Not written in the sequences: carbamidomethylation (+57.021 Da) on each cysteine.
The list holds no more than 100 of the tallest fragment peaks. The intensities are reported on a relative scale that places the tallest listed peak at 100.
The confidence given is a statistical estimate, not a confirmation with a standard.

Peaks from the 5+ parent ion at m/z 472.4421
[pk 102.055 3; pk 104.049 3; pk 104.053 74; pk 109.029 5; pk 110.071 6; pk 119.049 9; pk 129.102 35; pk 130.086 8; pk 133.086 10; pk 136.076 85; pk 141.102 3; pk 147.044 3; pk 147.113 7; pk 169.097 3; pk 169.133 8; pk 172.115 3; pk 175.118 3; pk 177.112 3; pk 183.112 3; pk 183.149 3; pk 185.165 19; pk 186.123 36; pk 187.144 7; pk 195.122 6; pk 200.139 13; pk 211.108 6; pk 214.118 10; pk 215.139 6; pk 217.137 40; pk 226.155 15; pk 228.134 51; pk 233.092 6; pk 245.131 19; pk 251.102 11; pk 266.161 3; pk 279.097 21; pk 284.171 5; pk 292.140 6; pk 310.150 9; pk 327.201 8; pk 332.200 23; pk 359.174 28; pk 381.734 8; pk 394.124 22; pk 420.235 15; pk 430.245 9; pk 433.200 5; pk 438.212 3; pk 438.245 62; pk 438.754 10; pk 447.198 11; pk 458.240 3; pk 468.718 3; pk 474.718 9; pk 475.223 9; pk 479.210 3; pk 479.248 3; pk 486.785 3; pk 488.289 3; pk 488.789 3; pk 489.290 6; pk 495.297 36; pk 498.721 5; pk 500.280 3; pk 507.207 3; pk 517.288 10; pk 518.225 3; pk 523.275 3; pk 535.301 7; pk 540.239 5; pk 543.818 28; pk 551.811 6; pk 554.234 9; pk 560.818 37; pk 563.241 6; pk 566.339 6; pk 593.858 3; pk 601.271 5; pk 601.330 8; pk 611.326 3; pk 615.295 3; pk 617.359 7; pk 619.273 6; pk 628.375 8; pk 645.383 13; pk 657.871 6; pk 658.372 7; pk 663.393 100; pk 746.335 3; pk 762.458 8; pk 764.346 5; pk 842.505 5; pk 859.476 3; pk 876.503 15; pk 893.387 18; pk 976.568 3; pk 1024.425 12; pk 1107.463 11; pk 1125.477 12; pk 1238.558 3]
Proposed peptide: YDDLKEEMTLMLNVPKPGHK, confident
PTMs: none
Molecular formula: C104H168N26O32S2
Precursor error: -0.8 ppm
Matched intensity: 79%
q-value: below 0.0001
Protein: Unconventional myosin-Va (Myo5a, Q99104)
Protein's organism: Mus musculus
Precursor neutral mass: 2357.174 Da
Stretches of unproven order: Y1-D2, K5-E6, P17-G18
Fragment annotation:
102.06 → E immonium
104.05 → M immonium
110.07 → H immonium
129.10 → y1-H2O
130.09 → y1-NH3
136.08 → Y immonium
147.11 → y1
186.12 → int(NV-CO)
187.14 → int(TL-CO)
200.14 → int(LN-CO)
214.12 → int(NV)
215.14 → int(TL)
217.14 → int(LM-CO)
226.16 → int(PK)
228.13 → int(LN)
245.13 → int(LM)
251.10 → a2
266.16 → y2-H2O
279.10 → b2
284.17 → y2
292.14 → int(PGH)
327.20 → int(LNV)
332.20 → y6++
359.17 → int(MLN)
381.73 → y7++
394.12 → b3
420.24 → y4-H2O
430.25 → y8-NH3++
438.25 → y4
438.75 → y8++
447.20 → b7++
458.24 → int(MLNV)
475.22 → int(EMTL)
479.21 → a4
486.79 → y9-NH3++
495.30 → y9++
507.21 → b4
517.29 → int(PKPGH)
518.23 → int(KEEM)
554.23 → b9-H2O++
560.82 → y10++
563.24 → b9++
566.34 → y5
617.36 → y11++
663.39 → y6
746.34 → b6-H2O
762.46 → y7
764.35 → b6
859.48 → y8-NH3
876.50 → y8
893.39 → b7
1024.43 → b8
1107.46 → b9-H2O
1125.48 → b9
1238.56 → b10

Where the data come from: Organism: Mus musculus. The sample was digested using trypsin. Measured on Q Exactive HF.